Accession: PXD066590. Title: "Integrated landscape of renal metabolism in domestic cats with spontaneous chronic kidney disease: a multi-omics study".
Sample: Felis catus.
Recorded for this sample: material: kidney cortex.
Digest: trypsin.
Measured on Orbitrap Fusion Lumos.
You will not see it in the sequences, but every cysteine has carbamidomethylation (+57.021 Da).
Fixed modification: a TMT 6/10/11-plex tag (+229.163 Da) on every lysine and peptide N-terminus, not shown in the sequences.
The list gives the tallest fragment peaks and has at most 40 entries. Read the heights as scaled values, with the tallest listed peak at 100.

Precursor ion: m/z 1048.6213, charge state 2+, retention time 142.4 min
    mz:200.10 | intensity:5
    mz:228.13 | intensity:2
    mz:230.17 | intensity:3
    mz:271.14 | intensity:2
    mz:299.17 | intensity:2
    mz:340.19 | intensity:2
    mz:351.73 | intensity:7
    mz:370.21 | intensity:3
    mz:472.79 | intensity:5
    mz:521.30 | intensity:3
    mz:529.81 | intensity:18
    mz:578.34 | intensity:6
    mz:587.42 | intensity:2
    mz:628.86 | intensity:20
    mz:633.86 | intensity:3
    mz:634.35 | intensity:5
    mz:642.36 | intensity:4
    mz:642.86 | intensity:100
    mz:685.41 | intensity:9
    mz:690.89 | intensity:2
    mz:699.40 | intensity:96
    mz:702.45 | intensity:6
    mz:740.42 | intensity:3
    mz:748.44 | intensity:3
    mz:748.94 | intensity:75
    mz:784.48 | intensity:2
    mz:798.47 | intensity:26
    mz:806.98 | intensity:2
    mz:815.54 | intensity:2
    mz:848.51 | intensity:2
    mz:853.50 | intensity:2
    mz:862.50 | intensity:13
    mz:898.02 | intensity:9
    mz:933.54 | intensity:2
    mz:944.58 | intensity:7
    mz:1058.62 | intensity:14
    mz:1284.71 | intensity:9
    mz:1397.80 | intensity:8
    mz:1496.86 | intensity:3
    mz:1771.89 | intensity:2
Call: KDIENPEIVVQAAVL (99%)
Mods: only the fixed ones; Chemical formula: C89[13C]8H164N20[15N]2O28; Monoisotopic mass: 2095.2295 Da; Precursor mass error: -0.7 ppm; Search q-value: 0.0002; Protein's organism: Felis catus; Precursor neutral mass: 2095.228 Da
Identified fragments:
* 642.86 = b_7(2+)
* 699.40 = b_8(2+)
* 748.94 = b_9(2+)
* 798.47 = b_10(2+)
* 1058.62 = b_5
* 862.50 = b_11(2+)
* 1284.71 = b_7
* 898.02 = b_12(2+)
* 1397.80 = b_8
* 944.58 = b_4
* 702.45 = b_2
* 634.35 = b_7-17(2+)
* 200.10 = int QA
* 1496.86 = b_9
* 370.21 = int VQAA
* 230.17 = intact tag
* 740.42 = b_9-17(2+)
* 633.86 = b_7-18(2+)
* 228.13 = int VQ
* 853.50 = b_11-18(2+)
* 815.54 = b_3
* 933.54 = b_13(2+)
* 587.42 = b_1
* 690.89 = b_8-17(2+)
* 299.17 = int VQA
* 271.14 = int QAA
* 340.19 = int PEI